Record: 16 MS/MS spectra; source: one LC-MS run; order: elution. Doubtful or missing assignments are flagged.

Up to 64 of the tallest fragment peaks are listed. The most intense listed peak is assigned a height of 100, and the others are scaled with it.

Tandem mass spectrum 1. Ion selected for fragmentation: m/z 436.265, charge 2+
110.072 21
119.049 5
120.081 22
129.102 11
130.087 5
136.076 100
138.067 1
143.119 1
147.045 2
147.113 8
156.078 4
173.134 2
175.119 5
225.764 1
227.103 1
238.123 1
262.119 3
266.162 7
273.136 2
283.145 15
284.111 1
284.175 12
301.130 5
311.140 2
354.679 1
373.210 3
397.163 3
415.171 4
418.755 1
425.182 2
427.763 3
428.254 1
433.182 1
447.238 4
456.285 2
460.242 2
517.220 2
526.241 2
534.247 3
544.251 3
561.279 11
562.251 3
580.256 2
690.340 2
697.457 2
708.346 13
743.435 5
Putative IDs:
  KGLISPEK - 70%
Peak assignments:
* 147.11 = y1
* 373.21 = y3
* 460.24 = y4
* 743.44 = y7
* 129.10 = y1-18
* 130.09 = y1-17

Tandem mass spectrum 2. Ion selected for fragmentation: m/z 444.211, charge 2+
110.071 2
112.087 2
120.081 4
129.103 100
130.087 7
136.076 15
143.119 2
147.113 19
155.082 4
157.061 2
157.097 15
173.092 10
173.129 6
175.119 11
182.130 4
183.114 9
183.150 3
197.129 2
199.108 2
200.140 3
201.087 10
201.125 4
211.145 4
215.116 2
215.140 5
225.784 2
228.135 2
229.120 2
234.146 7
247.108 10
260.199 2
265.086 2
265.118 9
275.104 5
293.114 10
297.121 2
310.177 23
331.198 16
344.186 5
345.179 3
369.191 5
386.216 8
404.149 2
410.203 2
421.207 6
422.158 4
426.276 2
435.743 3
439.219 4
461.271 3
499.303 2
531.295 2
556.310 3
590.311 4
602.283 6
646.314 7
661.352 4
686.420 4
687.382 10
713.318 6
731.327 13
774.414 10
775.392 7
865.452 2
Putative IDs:
  GVEYEYK - 85%
PTMs: none
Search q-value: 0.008
Peak assignments:
* 147.11 = y1
* 310.18 = y2
* 439.22 = y3
* 602.28 = y4
* 731.33 = y5
* 157.10 = b2
* 130.09 = y1-17
* 421.21 = y3-18
* 713.32 = y5-18
* 129.10 = a2
* 201.13 = int. VE-28
* 229.12 = int. VE
* 265.12 = int. EY-28
* 275.10 = int. EY-18
* 293.11 = int. EY
* 404.15 = int. EYE-18
* 422.16 = int. EYE
* 136.08 = imm Y

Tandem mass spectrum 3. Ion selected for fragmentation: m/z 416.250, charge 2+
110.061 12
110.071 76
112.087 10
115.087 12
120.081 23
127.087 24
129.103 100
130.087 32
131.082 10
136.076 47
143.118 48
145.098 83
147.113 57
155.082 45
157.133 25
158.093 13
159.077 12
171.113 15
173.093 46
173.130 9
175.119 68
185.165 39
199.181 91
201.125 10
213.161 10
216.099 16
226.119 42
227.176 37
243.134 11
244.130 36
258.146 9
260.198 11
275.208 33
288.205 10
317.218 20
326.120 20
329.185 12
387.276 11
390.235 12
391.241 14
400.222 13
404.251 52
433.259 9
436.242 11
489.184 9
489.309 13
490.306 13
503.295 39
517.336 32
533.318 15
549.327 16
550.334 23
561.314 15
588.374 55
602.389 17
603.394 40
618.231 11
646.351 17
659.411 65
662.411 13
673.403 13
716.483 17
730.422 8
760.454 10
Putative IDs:
  ATAAISGLK - 99%
PTMs: none
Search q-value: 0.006
Peak assignments:
* 147.11 = y1
* 260.20 = y2
* 317.22 = y3
* 404.25 = y4
* 517.34 = y5
* 588.37 = y6
* 659.41 = y7
* 760.45 = y8
* 173.09 = b2
* 244.13 = b3
* 129.10 = y1-18
* 130.09 = y1-17
* 155.08 = b2-18
* 226.12 = b3-18
* 145.10 = a2
* 258.15 = int. ISG
* 329.19 = int. AISG

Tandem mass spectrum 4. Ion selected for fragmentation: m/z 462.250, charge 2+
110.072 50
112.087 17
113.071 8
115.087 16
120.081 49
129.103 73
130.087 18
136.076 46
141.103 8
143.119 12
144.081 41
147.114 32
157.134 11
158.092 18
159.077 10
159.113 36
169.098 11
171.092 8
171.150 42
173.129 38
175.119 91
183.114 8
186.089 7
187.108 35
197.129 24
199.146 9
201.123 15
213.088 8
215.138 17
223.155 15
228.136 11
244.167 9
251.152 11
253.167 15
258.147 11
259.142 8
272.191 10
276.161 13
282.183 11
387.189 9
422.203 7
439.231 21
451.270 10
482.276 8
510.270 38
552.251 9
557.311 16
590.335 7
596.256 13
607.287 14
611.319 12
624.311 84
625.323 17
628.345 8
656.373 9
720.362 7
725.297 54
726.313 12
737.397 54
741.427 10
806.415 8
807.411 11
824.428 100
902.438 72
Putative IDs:
  VSLNAYTR - 99%
PTMs: none
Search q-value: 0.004
Peak assignments:
* 175.12 = y1
* 439.23 = y3
* 510.27 = y4
* 624.31 = y5
* 737.40 = y6
* 824.43 = y7
* 187.11 = b2
* 158.09 = y1-17
* 259.14 = y2-17
* 422.20 = y3-17
* 607.29 = y5-17
* 720.36 = y6-17
* 806.42 = y7-18
* 169.10 = b2-18
* 282.18 = b3-18
* 159.11 = a2
* 173.13 = int. SL-28
* 183.11 = int. SL-18
* 186.09 = int. NA
* 201.12 = int. SL
* 228.14 = int. LN
* 112.09 = imm R-17
* 136.08 = imm Y

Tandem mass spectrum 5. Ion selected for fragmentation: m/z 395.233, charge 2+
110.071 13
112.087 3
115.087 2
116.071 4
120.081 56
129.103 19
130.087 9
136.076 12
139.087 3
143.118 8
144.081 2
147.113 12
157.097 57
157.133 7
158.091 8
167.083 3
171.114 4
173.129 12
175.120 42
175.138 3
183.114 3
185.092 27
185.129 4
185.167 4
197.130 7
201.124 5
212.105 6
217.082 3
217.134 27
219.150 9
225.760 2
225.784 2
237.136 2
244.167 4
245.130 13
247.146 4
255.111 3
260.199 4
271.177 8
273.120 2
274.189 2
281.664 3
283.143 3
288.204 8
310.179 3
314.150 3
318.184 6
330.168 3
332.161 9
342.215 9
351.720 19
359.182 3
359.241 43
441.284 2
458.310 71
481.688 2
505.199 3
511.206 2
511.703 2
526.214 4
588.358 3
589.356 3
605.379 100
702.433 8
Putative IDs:
  SPFVALR - 45%
  SPFVAIR - 45%
The sequence fits with Ile and with Leu.
Peak assignments for the leading candidate:
* 175.12 = y1
* 288.20 = y2
* 359.24 = y3
* 458.31 = y4
* 605.38 = y5
* 702.43 = y6
* 351.72 = y6^2
* 185.09 = b2
* 332.16 = b3
* 158.09 = y1-17
* 271.18 = y2-17
* 342.22 = y3-17
* 441.28 = y4-17
* 588.36 = y5-17
* 167.08 = b2-18
* 314.15 = b3-18
* 157.10 = a2
* 143.12 = int. VA-28
* 157.13 = int. AL-28
* 171.11 = int. VA
* 185.13 = int. AL
* 217.13 = int. PF-28
* 219.15 = int. FV-28
* 245.13 = int. PF
* 247.15 = int. FV
* 318.18 = int. FVA
* 112.09 = imm R-17
* 120.08 = imm F

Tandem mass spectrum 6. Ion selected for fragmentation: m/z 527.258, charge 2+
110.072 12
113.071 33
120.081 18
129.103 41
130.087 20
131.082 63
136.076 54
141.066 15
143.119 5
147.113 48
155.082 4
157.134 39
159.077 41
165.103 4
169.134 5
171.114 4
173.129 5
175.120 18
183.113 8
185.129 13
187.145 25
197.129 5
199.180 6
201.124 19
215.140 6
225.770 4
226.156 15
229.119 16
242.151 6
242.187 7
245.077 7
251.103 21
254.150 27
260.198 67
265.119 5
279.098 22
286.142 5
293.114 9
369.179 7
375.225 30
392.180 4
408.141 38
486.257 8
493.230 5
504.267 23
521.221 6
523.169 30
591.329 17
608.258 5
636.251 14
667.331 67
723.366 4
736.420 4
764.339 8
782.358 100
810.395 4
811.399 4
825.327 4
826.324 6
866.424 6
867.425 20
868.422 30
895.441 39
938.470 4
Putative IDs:
  GTLDYEDLK - 99%
PTMs: none
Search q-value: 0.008
Peak assignments:
* 147.11 = y1
* 260.20 = y2
* 375.23 = y3
* 504.27 = y4
* 667.33 = y5
* 782.36 = y6
* 895.44 = y7
* 159.08 = b2
* 129.10 = y1-18
* 130.09 = y1-17
* 242.19 = y2-18
* 486.26 = y4-18
* 141.07 = b2-18
* 254.15 = b3-18
* 369.18 = b4-18
* 131.08 = a2
* 187.15 = int. TL-28
* 197.13 = int. TL-18
* 201.12 = int. LD-28
* 215.14 = int. TL
* 229.12 = int. LD
* 245.08 = int. ED
* 251.10 = int. DY-28
* 265.12 = int. YE-28
* 279.10 = int. DY
* 293.11 = int. YE
* 392.18 = int. LDY
* 408.14 = int. DYE
* 493.23 = int. TLDY
* 523.17 = int. DYED
* 136.08 = imm Y

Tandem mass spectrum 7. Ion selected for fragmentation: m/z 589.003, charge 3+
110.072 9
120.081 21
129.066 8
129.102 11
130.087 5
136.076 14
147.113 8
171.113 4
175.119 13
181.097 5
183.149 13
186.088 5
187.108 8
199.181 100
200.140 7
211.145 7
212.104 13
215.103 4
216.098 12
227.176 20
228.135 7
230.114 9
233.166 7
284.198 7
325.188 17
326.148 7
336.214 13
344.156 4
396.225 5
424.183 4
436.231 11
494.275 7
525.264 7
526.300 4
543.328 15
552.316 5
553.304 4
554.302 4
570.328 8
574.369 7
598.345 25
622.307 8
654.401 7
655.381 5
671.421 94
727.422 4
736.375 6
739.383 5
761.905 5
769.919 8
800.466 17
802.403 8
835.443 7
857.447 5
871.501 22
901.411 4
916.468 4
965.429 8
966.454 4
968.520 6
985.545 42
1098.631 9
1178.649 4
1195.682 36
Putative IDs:
  INQTIPIVEIMQIPR - 55%
Peak assignments:
* 175.12 = y1
* 985.55 = y8
* 1098.63 = y9
* 1195.68 = y10
* 598.35 = y10^2
* 228.14 = b2
* 570.33 = b5
* 968.52 = y8-17
* 1178.65 = y10-17
* 552.32 = b5-18
* 553.30 = b5-17
* 200.14 = a2
* 326.15 = int. NQT-18
* 344.16 = int. NQT

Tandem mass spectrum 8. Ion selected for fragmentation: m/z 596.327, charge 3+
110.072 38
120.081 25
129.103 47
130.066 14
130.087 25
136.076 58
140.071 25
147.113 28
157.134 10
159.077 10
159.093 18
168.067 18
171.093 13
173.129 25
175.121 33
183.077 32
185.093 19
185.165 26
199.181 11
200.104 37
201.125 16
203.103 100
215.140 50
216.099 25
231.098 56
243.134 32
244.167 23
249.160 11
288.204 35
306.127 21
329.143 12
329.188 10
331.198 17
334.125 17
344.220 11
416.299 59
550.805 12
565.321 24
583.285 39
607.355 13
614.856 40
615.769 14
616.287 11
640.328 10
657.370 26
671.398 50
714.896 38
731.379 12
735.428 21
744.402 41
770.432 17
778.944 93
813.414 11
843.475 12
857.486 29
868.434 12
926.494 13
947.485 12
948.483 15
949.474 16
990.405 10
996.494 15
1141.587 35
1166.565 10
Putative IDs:
  TESQLVEVVDRDLRK - 99%
PTMs: none
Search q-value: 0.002
Peak assignments:
* 147.11 = y1
* 416.30 = y3
* 344.22 = y5^2
* 565.32 = y9^2
* 614.86 = y10^2
* 671.40 = y11^2
* 735.43 = y12^2
* 778.94 = y13^2
* 231.10 = b2
* 129.10 = y1-18
* 130.09 = y1-17
* 770.43 = y13-17^2
* 640.33 = b6-18
* 203.10 = a2

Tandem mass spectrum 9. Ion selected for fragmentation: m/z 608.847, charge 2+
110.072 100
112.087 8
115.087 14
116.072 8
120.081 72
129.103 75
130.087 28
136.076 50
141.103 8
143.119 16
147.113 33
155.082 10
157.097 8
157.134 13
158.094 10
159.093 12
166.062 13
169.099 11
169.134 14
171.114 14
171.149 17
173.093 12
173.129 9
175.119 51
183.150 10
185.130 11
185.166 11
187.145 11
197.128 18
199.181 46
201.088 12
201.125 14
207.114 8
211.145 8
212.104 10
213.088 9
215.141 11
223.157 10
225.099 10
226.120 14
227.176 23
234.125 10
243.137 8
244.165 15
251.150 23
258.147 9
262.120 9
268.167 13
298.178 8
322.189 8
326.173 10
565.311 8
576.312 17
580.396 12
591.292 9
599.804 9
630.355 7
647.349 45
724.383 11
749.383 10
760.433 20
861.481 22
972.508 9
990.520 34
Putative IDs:
  LLETIATSGGVR - 95%
PTMs: none
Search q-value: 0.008
Peak assignments:
* 175.12 = y1
* 576.31 = y6
* 647.35 = y7
* 760.43 = y8
* 861.48 = y9
* 990.52 = y10
* 227.18 = b2
* 158.09 = y1-17
* 972.51 = y10-18
* 199.18 = a2
* 112.09 = imm R-17

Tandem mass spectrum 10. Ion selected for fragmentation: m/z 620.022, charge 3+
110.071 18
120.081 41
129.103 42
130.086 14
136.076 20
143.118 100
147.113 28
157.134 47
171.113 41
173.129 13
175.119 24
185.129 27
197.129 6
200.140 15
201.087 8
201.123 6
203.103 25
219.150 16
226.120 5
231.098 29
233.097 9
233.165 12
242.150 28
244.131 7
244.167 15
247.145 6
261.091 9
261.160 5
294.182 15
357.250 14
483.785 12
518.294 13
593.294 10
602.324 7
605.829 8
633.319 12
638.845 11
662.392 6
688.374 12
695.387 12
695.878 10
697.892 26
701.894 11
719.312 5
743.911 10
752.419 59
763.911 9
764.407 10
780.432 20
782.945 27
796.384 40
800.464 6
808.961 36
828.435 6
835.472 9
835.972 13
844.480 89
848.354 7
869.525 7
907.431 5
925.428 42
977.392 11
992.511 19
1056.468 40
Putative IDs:
  GIAITSISRPIRPSDFK - 90%
PTMs: none
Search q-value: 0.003
Peak assignments:
* 147.11 = y1
* 294.18 = y2
* 593.29 = y5
* 701.89 = y12^2
* 752.42 = y13^2
* 808.96 = y14^2
* 844.48 = y15^2
* 171.11 = b2
* 242.15 = b3
* 782.95 = b15^2
* 129.10 = y1-18
* 130.09 = y1-17
* 743.91 = y13-17^2
* 835.47 = y15-18^2
* 835.97 = y15-17^2
* 143.12 = a2
* 157.13 = int. IA-28
* 173.13 = int. SI-28
* 185.13 = int. IA
* 201.12 = int. SI
* 120.08 = imm F

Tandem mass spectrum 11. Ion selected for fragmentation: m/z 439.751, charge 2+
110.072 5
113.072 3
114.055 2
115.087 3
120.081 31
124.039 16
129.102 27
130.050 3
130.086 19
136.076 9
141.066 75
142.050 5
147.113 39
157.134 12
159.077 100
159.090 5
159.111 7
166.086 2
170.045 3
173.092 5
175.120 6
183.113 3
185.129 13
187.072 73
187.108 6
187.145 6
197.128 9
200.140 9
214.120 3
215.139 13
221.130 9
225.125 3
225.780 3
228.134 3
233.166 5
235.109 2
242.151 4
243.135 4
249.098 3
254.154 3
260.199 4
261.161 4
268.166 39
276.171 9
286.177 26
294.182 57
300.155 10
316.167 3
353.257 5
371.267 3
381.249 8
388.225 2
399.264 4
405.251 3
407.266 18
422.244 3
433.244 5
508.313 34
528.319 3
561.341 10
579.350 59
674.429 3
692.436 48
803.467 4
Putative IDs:
  GELATLFK - 98%
PTMs: none
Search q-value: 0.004
Peak assignments:
* 147.11 = y1
* 294.18 = y2
* 407.27 = y3
* 508.31 = y4
* 579.35 = y5
* 692.44 = y6
* 187.07 = b2
* 300.16 = b3
* 129.10 = y1-18
* 130.09 = y1-17
* 276.17 = y2-18
* 561.34 = y5-18
* 674.43 = y6-18
* 803.47 = y7-18
* 159.08 = a2
* 157.13 = int. LA-28
* 173.09 = int. AT
* 185.13 = int. LA
* 187.15 = int. TL-28
* 197.13 = int. TL-18
* 215.14 = int. TL
* 225.13 = int. EL-18
* 233.17 = int. LF-28
* 243.14 = int. EL
* 261.16 = int. LF
* 268.17 = int. LAT-18
* 286.18 = int. LAT
* 399.26 = int. LATL
* 433.24 = int. ATLF
* 120.08 = imm F

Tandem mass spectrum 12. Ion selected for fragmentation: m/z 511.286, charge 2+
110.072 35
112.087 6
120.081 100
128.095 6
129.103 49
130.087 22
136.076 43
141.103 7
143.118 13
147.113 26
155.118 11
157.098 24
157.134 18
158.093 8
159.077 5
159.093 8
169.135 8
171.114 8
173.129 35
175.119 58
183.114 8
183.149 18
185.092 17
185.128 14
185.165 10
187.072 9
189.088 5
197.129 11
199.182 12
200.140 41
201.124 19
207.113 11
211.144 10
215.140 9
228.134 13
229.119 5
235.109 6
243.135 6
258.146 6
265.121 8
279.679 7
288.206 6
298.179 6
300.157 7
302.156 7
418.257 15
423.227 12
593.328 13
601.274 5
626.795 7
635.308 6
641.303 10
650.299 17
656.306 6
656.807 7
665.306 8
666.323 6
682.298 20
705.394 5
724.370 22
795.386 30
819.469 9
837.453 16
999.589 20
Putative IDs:
  IADFSSLLR - 45%
Peak assignments:
* 175.12 = y1
* 288.21 = y2
* 837.45 = y7
* 185.13 = b2
* 300.16 = b3
* 158.09 = y1-17
* 705.39 = y6-17
* 157.13 = a2
* 112.09 = imm R-17
* 120.08 = imm F

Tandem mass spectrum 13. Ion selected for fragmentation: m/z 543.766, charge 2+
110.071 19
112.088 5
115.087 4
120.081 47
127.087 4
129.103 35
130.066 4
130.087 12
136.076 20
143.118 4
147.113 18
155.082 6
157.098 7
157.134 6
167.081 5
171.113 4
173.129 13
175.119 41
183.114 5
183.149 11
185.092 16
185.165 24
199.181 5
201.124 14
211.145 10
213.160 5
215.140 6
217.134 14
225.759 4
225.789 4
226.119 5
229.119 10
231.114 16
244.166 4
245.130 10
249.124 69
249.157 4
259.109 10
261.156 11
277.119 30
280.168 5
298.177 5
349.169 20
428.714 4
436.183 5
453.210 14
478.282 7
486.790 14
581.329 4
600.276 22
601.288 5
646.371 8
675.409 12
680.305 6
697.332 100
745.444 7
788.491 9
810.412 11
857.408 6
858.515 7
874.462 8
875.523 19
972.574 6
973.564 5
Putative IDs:
  EFIPFYDR - 85%
PTMs: none
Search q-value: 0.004
Peak assignments:
* 175.12 = y1
* 453.21 = y3
* 600.28 = y4
* 697.33 = y5
* 349.17 = y5^2
* 810.41 = y6
* 277.12 = b2
* 436.18 = y3-17
* 680.31 = y5-17
* 259.11 = b2-18
* 249.12 = a2
* 217.13 = int. PF-28
* 245.13 = int. PF
* 112.09 = imm R-17
* 120.08 = imm F
* 136.08 = imm Y
Probably mixed in: IPSITSLINK (2+), giving y1 147.11, b2 211.15, y2 261.16, b3 298.18, y6 675.41, y7 788.49, y8 875.52, y9 972.57

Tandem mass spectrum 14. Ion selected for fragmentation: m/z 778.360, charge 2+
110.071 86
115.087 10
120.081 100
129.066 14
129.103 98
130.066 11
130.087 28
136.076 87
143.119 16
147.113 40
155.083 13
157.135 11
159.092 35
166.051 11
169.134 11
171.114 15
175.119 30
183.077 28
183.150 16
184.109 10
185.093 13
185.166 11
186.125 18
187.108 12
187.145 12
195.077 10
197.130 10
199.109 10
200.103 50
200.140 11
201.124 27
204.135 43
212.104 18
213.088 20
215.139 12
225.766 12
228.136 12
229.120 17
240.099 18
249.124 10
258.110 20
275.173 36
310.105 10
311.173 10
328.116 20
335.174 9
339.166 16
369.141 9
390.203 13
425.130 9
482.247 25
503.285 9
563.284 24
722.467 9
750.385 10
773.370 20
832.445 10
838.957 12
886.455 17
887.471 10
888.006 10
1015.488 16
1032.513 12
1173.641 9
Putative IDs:
  NPDDVELYQFMGK - 98%
PTMs: none
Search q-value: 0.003
Peak assignments:
* 147.11 = y1
* 204.14 = y2
* 335.17 = y3
* 482.25 = y4
* 773.37 = y6
* 886.46 = y7
* 1015.49 = y8
* 212.10 = b2
* 129.10 = y1-18
* 130.09 = y1-17
* 186.13 = y2-18
* 187.11 = y2-17
* 195.08 = b2-17
* 310.11 = b3-17
* 425.13 = b4-17
* 184.11 = a2
* 328.12 = int. PDD
* 120.08 = imm F
* 136.08 = imm Y

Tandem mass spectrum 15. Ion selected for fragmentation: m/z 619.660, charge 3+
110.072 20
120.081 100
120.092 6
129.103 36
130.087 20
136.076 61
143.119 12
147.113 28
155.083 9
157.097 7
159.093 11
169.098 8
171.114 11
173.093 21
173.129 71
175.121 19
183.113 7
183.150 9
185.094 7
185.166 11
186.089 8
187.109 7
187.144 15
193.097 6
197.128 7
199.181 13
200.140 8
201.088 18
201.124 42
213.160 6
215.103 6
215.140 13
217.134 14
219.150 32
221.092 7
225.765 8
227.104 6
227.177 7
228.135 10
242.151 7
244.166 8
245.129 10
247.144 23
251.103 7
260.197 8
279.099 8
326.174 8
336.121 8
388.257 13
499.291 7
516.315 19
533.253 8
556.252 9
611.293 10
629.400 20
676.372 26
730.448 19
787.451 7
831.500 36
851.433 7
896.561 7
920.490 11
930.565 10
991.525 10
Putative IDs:
  SLVDYGYEVTTIQGALK - 99%
PTMs: none
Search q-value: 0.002
Peak assignments:
* 147.11 = y1
* 260.20 = y2
* 388.26 = y4
* 516.32 = y5
* 629.40 = y6
* 730.45 = y7
* 831.50 = y8
* 930.57 = y9
* 201.12 = b2
* 129.10 = y1-18
* 130.09 = y1-17
* 499.29 = y5-17
* 183.11 = b2-18
* 173.13 = a2
* 242.15 = int. GAL
* 336.12 = int. DYG
* 136.08 = imm Y

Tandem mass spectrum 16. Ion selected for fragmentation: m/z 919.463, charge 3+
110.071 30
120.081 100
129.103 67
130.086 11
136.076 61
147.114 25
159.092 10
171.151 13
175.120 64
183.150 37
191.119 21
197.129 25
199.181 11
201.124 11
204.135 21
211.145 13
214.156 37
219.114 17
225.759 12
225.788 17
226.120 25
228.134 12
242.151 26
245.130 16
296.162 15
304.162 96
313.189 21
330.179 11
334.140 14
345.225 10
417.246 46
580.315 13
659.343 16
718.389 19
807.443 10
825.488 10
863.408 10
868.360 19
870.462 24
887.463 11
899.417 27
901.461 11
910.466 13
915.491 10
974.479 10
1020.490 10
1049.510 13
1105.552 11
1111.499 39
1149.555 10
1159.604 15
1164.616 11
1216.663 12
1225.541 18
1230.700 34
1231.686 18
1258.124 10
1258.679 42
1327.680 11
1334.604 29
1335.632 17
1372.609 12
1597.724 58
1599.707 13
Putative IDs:
  QLAFSGILSNKPQFNPDFYNWNR - 90%
PTMs: none
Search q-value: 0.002
Peak assignments:
* 175.12 = y1
* 899.42 = y6
* 1111.50 = y8
* 1225.54 = y9
* 1372.61 = y10
* 1597.72 = y12
* 863.41 = y13^2
* 1020.49 = y16^2
* 1105.55 = y18^2
* 1258.12 = y21^2
* 242.15 = b2
* 313.19 = b3
* 296.16 = b3-17
* 214.16 = a2
* 330.18 = int. SNK
* 120.08 = imm F
* 136.08 = imm Y
* 159.09 = imm W

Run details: Protease: trypsin. Method used for fragmentation: HCD.